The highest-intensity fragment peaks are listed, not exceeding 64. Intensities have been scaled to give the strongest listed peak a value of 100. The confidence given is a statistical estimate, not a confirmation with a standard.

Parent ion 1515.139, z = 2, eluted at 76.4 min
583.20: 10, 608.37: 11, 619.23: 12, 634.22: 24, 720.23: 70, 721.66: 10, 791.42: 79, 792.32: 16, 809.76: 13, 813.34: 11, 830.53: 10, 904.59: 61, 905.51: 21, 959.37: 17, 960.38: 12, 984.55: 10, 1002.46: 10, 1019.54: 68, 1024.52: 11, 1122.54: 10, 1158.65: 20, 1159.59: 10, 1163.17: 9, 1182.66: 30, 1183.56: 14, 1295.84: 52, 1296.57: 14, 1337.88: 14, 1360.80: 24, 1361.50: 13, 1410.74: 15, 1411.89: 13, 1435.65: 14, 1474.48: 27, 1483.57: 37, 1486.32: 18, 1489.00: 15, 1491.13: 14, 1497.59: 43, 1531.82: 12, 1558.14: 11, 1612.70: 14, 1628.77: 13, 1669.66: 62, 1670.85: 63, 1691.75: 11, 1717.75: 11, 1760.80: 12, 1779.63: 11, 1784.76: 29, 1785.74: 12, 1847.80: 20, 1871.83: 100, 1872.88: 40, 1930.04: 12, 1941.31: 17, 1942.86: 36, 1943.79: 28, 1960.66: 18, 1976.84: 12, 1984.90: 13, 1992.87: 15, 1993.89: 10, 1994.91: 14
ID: M(+15.99)DQQDPVEQASDGSDDLYDIATWEER
Certainty: 99%
Matched intensity: 70% | Cleavages seen: 16 of 25 | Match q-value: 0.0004 | Observed mass: 3028.263 Da | Order not shown by the fragments: M1-D5, P6-V7, S14-D15, W23-R26
Fragment annotation:
583.20: 10 = unassigned, 608.37: 11 = unassigned, 619.23: 12 = y4, 634.22: 24 = b5, 720.23: 70 = y5, 721.66: 10 = unassigned, 791.42: 79 = y6, 792.32: 16 = y6 iso1, 809.76: 13 = unassigned, 813.34: 11 = b7-NH3, 830.53: 10 = b7, 904.59: 61 = y7, 905.51: 21 = y7 iso1, 959.37: 17 = b8, 960.38: 12 = b8 iso1, 984.55: 10 = unassigned, 1002.46: 10 = y8-NH3, 1019.54: 68 = y8, 1024.52: 11 = unassigned, 1122.54: 10 = unassigned, 1158.65: 20 = b10, 1159.59: 10 = b10 iso1, 1163.17: 9 = unassigned, 1182.66: 30 = y9, 1183.56: 14 = y9 iso1, 1295.84: 52 = y10, 1296.57: 14 = unassigned, 1337.88: 14 = unassigned, 1360.80: 24 = b12, 1361.50: 13 = unassigned, 1410.74: 15 = y11, 1411.89: 13 = y11 iso1, 1435.65: 14 = unassigned, 1474.48: 27 = unassigned, 1483.57: 37 = unassigned, 1486.32: 18 = unassigned, 1489.00: 15 = unassigned, 1491.13: 14 = unassigned, 1497.59: 43 = unassigned, 1531.82: 12 = unassigned, 1558.14: 11 = unassigned, 1612.70: 14 = y13, 1628.77: 13 = unassigned, 1669.66: 62 = y14, 1670.85: 63 = y14 iso1, 1691.75: 11 = unassigned, 1717.75: 11 = b16-NH3, 1760.80: 12 = unassigned, 1779.63: 11 = unassigned, 1784.76: 29 = y15, 1785.74: 12 = y15 iso1, 1847.80: 20 = b17, 1871.83: 100 = y16, 1872.88: 40 = y16 iso1, 1930.04: 12 = unassigned, 1941.31: 17 = unassigned, 1942.86: 36 = y17, 1943.79: 28 = y17 iso1, 1960.66: 18 = unassigned, 1976.84: 12 = unassigned, 1984.90: 13 = unassigned, 1992.87: 15 = b18-H2O, 1993.89: 10 = b18-H2O iso1, 1994.91: 14 = unassigned

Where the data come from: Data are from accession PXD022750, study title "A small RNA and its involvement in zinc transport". The sample analysed here came from Haloferax volcanii. Experimental condition: strain: H66; genotype: wild type; material: cells; extract: cytosolic fraction; medium: Hv-Ca medium with uracil; time: exponential phase (OD650 0.6-0.74). The proteins had been digested by trypsin. MS2 spectra: CID, acquired on LTQ Orbitrap Velos. Fragments were measured at unit resolution, so match them within 0.5 m/z.